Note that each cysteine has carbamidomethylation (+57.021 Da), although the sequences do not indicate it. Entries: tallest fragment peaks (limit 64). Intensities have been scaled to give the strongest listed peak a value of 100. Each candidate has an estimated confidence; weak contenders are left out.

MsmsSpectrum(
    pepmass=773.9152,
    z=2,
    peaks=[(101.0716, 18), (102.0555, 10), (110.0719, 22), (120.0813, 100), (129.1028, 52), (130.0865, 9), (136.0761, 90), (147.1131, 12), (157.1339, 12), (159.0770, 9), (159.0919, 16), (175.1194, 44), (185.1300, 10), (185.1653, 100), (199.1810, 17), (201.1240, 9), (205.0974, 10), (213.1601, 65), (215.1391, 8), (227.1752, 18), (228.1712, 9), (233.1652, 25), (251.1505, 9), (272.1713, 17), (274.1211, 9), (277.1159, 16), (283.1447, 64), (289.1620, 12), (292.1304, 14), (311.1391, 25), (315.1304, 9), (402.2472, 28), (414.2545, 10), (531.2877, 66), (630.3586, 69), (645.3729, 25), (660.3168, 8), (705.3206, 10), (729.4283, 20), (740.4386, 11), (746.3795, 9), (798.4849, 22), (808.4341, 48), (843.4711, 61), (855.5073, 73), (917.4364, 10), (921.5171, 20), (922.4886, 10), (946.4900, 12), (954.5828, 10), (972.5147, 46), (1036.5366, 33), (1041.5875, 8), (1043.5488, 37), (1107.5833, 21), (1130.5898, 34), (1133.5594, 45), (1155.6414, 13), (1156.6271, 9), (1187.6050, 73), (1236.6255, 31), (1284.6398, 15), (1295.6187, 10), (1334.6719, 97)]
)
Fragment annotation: y1 +R (175.1194), y2 +N (289.1620), y3 +L (402.2472), y4 +E (531.2877), y5 +V (630.3586), y6 +V (729.4283), y7 +N (843.4711), y8 +E (972.5147), y9 +A (1043.5488), y10 +S (1130.5898), y11 +G (1187.6050), y12 +F (1334.6719), b2 +IV (213.1601), a2 (185.1653), internal SA (159.0770), internal FG (205.0974), internal FGS-H2O (274.1211), internal FGS (292.1304), internal AEN (315.1304), immonium E (102.0555), immonium F (120.0813)
Sequences that fit: {"IVFGSAENVVELNR": 0.99}
Mods: none
Formula: C68H111N19O22
Calculated monoisotopic mass: 1545.8151 Da
Explained intensity: 50%
Cleavages seen: 12 of 13
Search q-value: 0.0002
Species: Trypanosoma brucei
Order not fixed by the main ion series: I1-V2

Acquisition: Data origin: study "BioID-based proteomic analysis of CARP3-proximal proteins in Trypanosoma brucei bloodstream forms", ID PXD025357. Source species: Trypanosoma brucei. Experimental condition: material: cells; time: bloodstream form. Proteolytic enzyme: trypsin. Analysis was carried out on Q Exactive. Note that fragments of known charge are reported as if singly charged.